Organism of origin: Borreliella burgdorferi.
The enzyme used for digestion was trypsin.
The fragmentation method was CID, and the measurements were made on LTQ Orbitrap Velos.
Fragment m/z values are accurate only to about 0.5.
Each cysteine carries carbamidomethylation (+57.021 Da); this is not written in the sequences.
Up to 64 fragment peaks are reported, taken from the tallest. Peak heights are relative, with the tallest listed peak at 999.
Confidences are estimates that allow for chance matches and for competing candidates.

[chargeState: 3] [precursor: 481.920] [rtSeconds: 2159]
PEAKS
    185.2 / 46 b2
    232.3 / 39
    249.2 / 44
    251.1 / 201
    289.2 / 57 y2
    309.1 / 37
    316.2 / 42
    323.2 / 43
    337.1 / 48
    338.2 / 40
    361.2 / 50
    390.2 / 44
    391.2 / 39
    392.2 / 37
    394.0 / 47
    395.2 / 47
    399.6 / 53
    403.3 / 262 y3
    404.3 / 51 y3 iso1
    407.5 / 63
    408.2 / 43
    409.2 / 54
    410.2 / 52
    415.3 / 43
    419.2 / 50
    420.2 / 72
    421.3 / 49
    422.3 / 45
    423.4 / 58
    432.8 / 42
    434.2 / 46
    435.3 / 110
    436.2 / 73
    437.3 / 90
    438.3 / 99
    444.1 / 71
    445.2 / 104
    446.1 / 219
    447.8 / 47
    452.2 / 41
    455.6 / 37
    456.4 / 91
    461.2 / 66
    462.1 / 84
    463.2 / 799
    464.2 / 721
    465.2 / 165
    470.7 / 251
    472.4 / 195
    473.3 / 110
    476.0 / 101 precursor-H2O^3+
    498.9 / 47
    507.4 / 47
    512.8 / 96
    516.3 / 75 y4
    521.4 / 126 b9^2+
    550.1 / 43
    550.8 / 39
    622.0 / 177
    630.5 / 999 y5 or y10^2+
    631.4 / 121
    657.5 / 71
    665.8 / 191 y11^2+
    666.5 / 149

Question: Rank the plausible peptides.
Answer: IACKNLNNINRN - 99%

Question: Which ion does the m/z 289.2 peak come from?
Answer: The ion at m/z 289.2 is y2, corresponding to the last 2 residues (RN), charge 1+.